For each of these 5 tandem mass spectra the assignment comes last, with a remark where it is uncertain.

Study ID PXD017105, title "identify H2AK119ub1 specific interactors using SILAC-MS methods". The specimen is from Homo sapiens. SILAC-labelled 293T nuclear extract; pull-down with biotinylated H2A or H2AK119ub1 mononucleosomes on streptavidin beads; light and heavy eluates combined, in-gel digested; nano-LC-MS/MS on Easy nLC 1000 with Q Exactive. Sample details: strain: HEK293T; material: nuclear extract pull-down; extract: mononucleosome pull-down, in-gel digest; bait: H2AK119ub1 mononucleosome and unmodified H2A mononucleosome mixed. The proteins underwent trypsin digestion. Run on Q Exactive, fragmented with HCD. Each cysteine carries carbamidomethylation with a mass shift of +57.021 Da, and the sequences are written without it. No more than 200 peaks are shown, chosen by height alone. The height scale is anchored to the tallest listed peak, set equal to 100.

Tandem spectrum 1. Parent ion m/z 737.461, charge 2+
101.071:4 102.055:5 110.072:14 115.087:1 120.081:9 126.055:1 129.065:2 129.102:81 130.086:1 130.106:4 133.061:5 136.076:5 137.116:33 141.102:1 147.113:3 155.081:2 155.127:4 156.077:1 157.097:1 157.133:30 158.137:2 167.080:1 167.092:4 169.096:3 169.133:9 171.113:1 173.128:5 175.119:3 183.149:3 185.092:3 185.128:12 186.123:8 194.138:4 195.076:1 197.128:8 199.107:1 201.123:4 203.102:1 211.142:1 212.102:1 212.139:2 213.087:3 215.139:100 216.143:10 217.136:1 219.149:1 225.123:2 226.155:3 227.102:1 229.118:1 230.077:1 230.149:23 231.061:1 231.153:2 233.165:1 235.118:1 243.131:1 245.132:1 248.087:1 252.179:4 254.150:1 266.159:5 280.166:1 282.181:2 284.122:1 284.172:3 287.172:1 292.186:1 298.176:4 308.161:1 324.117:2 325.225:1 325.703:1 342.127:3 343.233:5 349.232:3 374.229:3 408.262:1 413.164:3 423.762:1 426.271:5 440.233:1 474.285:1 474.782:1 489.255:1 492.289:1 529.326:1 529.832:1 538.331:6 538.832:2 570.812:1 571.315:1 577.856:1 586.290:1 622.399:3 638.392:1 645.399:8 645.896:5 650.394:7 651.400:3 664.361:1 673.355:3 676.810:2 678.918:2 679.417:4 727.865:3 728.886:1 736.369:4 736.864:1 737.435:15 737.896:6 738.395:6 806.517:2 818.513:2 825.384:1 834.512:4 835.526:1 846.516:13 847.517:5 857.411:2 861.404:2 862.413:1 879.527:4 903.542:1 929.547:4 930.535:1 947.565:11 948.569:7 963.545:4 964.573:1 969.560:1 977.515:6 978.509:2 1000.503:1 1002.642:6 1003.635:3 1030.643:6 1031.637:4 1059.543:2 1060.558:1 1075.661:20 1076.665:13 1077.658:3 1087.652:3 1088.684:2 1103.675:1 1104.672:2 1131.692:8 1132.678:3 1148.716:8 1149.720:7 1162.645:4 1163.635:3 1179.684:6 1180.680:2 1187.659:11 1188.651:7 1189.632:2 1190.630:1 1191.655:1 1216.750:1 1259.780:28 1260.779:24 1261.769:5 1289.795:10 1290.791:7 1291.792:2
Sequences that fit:
* AIPVTRPVPVTKPV	0.99
Calculated monoisotopic mass: 1472.9079 Da
Matched intensity: 40%
Source protein: Zinc finger protein 512B (ZNF512B, Q96KM6)
Protein positions: 227-240
Cleavage: one end was not made by the enzyme
Peaks accounted for: 215.139 is y2 | 343.233 is y3 | 1289.795 is y12 | 645.399 is y12(2+) | 185.128 is b2 | 282.181 is b3 | 638.392 is b6 | 834.512 is b8 | 1030.643 is b10 | 1131.692 is b11 | 1259.780 is b12 | 678.918 is b13(2+) | 197.128 is y2-18 | 325.225 is y3-18 | 426.271 is y4-18 | 818.513 is y8-18 | 1075.661 is y10-18 | 538.331 is y10-18(2+) | 157.133 is a2 | 806.517 is a8 | 1002.642 is a10 | 280.166 is int(PVT-18) | 298.176 is int(PVT) | 650.394 is int(PVTRPV) | 158.137 is a2 13C | 216.143 is y2 13C | 538.832 is y10-18(2+) 13C | 645.896 is y12(2+) 13C | 651.400 is int(PVTRPV) 13C | 1076.665 is y10-18 13C | 1260.779 is b12 13C | 1290.791 is y12 13C | 1291.792 is y12 13C2

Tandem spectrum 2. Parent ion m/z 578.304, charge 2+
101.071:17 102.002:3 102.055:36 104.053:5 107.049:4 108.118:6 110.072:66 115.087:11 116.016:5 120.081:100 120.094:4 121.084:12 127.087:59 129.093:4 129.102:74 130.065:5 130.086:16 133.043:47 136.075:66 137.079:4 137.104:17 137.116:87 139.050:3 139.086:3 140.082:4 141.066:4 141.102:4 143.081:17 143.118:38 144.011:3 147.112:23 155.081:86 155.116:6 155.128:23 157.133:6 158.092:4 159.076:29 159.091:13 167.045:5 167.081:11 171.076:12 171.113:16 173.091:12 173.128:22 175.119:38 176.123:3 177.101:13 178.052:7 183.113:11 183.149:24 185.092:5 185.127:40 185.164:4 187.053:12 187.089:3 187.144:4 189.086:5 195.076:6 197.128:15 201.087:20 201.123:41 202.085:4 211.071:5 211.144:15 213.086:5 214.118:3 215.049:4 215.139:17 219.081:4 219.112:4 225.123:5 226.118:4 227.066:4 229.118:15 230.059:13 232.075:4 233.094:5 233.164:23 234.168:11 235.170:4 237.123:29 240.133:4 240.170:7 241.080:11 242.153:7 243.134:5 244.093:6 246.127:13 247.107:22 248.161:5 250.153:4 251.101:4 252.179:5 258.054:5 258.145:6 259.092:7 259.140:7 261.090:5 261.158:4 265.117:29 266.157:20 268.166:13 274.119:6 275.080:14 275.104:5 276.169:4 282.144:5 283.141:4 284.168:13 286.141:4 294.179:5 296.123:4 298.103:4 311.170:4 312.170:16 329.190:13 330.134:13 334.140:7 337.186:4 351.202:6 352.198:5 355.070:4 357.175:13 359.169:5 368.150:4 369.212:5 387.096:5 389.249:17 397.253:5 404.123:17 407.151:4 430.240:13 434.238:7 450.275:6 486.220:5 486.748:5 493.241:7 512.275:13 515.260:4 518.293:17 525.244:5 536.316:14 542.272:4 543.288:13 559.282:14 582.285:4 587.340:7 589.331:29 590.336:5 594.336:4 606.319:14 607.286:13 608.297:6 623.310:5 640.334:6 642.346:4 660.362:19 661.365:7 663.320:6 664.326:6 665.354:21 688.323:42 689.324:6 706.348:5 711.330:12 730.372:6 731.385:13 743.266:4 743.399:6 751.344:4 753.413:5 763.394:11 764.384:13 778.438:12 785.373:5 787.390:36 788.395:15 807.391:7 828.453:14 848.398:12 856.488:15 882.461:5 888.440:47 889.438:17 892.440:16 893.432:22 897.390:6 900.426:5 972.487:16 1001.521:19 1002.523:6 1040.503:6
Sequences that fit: none found

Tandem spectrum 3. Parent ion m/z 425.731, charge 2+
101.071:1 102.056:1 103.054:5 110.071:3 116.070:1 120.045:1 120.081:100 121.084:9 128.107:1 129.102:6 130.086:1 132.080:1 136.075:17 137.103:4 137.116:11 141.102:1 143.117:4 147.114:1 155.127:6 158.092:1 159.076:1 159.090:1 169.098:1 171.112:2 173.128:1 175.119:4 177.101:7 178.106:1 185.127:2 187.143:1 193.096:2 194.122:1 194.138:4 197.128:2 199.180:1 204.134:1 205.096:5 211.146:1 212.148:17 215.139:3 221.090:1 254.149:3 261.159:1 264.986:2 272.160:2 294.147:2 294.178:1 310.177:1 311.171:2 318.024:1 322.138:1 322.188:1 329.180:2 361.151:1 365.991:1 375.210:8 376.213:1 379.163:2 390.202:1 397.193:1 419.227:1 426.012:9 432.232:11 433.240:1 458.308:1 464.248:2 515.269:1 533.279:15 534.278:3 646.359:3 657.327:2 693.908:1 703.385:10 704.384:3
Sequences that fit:
* FGITGYGK(+8)	0.99
Calculated monoisotopic mass: 849.4476 Da
Matched intensity: 80%
Source protein: 40S small subunit processome assembly factor 1 (FSAF1, Q8NDD1)
Protein positions: 178-185
Peaks accounted for: 155.127 is y1 | 212.148 is y2 | 375.210 is y3 | 432.232 is y4 | 533.279 is y5 | 646.359 is y6 | 703.385 is y7 | 205.096 is b2 | 419.227 is b4 | 137.116 is y1-18 | 194.138 is y2-18 | 515.269 is y5-18 | 177.101 is a2 | 143.117 is int(GI-28) | 159.076 is int(TG) | 171.112 is int(GI) | 187.143 is int(IT-28) | 193.096 is int(GY-28) | 197.128 is int(IT-18) | 215.139 is int(IT) | 221.090 is int(GY) | 254.149 is int(GIT-18) | 272.160 is int(GIT) | 322.138 is int(TGY) | 329.180 is int(GITG) | 379.163 is int(TGYG) | 120.081 is imm. F | 136.075 is imm. Y | 121.084 is imm. F 13C | 178.106 is a2 13C | 376.213 is y3 13C | 534.278 is y5 13C | 704.384 is y7 13C

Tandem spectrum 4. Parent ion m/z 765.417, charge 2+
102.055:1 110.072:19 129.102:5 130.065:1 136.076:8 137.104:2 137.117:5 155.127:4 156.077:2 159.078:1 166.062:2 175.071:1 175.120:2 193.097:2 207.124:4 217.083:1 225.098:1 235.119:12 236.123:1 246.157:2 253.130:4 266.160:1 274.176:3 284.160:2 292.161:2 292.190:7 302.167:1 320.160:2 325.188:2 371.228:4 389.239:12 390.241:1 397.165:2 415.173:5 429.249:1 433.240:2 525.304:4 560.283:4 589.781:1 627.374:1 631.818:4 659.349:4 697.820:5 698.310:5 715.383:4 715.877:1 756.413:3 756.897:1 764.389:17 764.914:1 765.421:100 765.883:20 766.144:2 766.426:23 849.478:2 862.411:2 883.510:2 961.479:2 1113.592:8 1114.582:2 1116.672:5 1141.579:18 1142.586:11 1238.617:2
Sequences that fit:
* ASLSR(+10)PLNYEPHK(+8)	0.98
Calculated monoisotopic mass: 1528.8117 Da
Matched intensity: 35%
Source protein: Nucleolar and spindle-associated protein 1 (NUSAP1, Q9BXS6)
Protein positions: 362-374
Peaks accounted for: 155.127 is y1 | 292.190 is y2 | 389.239 is y3 | 159.078 is b2 | 525.304 is b5 | 849.478 is b8 | 1141.579 is b10 | 1238.617 is b11 | 137.117 is y1-18 | 274.176 is y2-18 | 371.228 is y3-18 | 1113.592 is a10 | 756.413 is p-18(2+) | 756.897 is p-17(2+) | 207.124 is int(PH-28) | 235.119 is int(PH) | 325.188 is int(PLN) | 102.055 is imm. E | 110.072 is imm. H | 136.076 is imm. Y | 236.123 is int(PH) 13C | 390.241 is y3 13C | 1142.586 is b10 13C

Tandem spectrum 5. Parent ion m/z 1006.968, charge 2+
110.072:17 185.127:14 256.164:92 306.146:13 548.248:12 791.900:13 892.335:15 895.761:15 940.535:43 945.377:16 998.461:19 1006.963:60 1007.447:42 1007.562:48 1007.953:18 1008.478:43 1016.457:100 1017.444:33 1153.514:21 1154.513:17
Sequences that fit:
* SFAANGIQAHPESSTGSDAR(+10)	0.90
Calculated monoisotopic mass: 2011.9223 Da
Matched intensity: 47%
Source protein: Deoxynucleotidyltransferase terminal-interacting protein 2 (DNTTIP2, Q5QJE6)
Protein positions: 25-44
Peaks accounted for: 185.127 is y1 | 256.164 is y2 | 1016.457 is y10 | 1153.514 is y11 | 306.146 is b3 | 548.248 is b6 | 998.461 is p-17(2+) | 110.072 is imm. H | 1154.513 is y11 13C